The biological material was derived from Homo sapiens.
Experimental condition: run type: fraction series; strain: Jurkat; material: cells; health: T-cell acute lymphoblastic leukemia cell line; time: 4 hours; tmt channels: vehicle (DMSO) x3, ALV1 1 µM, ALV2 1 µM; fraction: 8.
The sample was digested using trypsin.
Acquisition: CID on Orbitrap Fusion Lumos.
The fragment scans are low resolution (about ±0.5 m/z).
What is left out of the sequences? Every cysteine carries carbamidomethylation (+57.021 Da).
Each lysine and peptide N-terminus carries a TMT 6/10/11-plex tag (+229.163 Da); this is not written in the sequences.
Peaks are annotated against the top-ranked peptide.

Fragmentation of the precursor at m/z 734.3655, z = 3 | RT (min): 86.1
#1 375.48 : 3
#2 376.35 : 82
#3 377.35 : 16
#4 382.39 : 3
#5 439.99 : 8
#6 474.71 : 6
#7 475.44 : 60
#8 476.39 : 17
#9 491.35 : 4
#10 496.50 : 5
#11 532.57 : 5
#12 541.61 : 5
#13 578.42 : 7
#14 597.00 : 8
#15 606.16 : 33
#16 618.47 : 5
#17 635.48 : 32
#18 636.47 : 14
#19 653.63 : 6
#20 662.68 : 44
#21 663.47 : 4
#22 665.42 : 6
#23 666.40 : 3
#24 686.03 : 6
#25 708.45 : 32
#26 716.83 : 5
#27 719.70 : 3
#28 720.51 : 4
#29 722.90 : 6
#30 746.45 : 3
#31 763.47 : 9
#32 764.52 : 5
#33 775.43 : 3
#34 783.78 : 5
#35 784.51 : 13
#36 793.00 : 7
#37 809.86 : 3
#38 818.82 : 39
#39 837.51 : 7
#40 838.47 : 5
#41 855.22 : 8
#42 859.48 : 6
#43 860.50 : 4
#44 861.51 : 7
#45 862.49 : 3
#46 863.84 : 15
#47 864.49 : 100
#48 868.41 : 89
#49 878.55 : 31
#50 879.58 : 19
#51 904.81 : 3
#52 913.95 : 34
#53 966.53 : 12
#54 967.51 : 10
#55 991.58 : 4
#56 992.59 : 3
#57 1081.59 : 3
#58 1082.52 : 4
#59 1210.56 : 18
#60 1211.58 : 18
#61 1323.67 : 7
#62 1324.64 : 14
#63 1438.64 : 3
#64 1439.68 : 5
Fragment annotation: 376.35 (y1+ +K) | 475.44 (y2+ +V) | 635.48 (y3+ +C) | 763.47 (y4+ +Q) | 382.39 (y4++) | 878.55 (y5+ +D) | 439.99 (y5++) | 991.58 (y6+ +I) | 496.50 (y6++) | 491.35 (b2+ +NF) | 578.42 (b3+ +S) | 665.42 (b4+ +S) | 837.51 (b6+ +AT) | 966.53 (b7+ +E) | 1081.59 (b8+ +D) | 1210.56 (b9+ +E) | 606.16 (b9++) | 1323.67 (b10+ +I) | 662.68 (b10++) | 1438.64 (b11+ +D) | 863.84 (b13++ +QC) | 746.45 (y4-NH3+) | 861.51 (y5-NH3+) | 597.00 (b9-H2O++) | 708.45 (a5+) | 377.35 (y1+ isotope) | 476.39 (y2+ isotope) | 636.47 (y3+ isotope) | 666.40 (b4+ isotope) | 764.52 (y4+ isotope) | 838.47 (b6+ isotope) | 862.49 (y5-NH3+ isotope) | 879.58 (y5+ isotope) | 967.51 (b7+ isotope)
Leading candidate: NFSSATEDEIDQCVK
Reliability: secure
Mods: only the fixed ones | Molecular formula: C87[13C]8H151N21[15N]2O34S | Theoretical neutral mass: 2200.0724 Da | Matched intensity: 56% | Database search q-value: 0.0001 | Protein match: AT-rich interactive domain-containing protein 4A (ARID4A, P29374) | Species: Homo sapiens | Precursor neutral mass: 2200.075 Da